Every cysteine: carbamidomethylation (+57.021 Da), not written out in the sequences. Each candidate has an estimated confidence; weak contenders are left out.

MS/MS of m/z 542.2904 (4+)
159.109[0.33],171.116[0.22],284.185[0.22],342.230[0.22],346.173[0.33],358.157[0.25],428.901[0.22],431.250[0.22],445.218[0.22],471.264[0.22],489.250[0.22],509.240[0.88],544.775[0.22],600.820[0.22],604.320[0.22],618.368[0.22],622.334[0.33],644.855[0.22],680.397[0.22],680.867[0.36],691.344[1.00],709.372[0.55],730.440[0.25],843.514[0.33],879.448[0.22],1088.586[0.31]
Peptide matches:
* HLEEISVASLDELIYHGLK 90%
Calculated monoisotopic mass: 2165.1368 Da
Mass error: -2.0 ppm
Explained intensity: 62%
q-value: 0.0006
Precursor neutral mass: 2165.132 Da
Residues whose order the peaks leave open: H1-E4, V7-A8, L10-E12, I14-H16, G17-K19
Assignments: {"691.34": "b6-18", "509.24": "b4", "709.37": "b6", "159.11": "y3^2+", "346.17": "b6-18^2+", "622.33": "b5", "843.51": "y7", "358.16": "internal YHG", "730.44": "y6", "171.12": "internal VA", "600.82": "y10^2+", "604.32": "b5-18", "879.45": "b8"}

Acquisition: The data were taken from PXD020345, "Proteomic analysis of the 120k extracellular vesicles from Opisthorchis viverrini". Species sampled: Opisthorchis viverrini. Sample details: material: 120k extracellular vesicles from adult worm excretory/secretory products; medium: RPMI 1640 with 1% glucose; extract: intravesicular cargo proteins (sonication release); fraction: gel slice 4. Proteins were digested with trypsin. MS used: TripleTOF 6600.